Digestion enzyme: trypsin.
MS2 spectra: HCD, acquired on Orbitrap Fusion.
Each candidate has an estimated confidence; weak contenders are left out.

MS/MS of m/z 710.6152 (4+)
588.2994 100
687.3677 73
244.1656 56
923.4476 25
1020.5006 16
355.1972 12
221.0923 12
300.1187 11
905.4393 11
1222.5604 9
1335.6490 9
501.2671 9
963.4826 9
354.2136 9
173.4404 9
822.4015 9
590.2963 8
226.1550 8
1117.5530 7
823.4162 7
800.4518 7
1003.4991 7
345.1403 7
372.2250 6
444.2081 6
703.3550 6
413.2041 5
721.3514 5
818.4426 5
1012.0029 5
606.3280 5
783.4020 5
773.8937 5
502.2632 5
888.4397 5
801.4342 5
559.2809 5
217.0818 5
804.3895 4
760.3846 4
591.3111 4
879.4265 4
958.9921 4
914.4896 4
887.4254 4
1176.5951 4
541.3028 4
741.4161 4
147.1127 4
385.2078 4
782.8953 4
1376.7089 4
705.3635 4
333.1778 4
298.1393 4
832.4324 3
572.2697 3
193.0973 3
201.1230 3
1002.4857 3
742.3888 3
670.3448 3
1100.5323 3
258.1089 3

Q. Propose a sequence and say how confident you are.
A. YGLGSKDTTPSDIKTVFDNLVSEQPK (99%)

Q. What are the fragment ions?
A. y1 (147.1127) | a2 (193.0973) | int. TV (201.1230) | int. DT (217.0818) | b2 (221.0923) | y2-H2O (226.1550) | y2 (244.1656) | int. EQ (258.1089) | int. PSD (300.1187) | int. SEQ (345.1403) | y3-H2O (354.2136) | y3-NH3 (355.1972) | y3 (372.2250) | int. PSDI (413.2041) | int. VSEQ (444.2081) | y4 (501.2671) | y5 (588.2994) | b6 (606.3280) | y6-NH3 (670.3448) | y6 (687.3677) | b7 (721.3514) | b15-H2O++ (773.8937) | b15++ (782.8953) | b15++ 13C (783.4020) | y7 (800.4518) | b8-H2O (804.3895) | b8 (822.4015) | b23+++ (823.4162) | b16++ (832.4324) | b9-H2O (905.4393) | y8 (914.4896) | b9 (923.4476) | b18++ (963.4826) | b10-H2O (1002.4857) | b10 (1020.5006) | y10 (1176.5951) | b12 (1222.5604) | b13 (1335.6490) | y12 (1376.7089)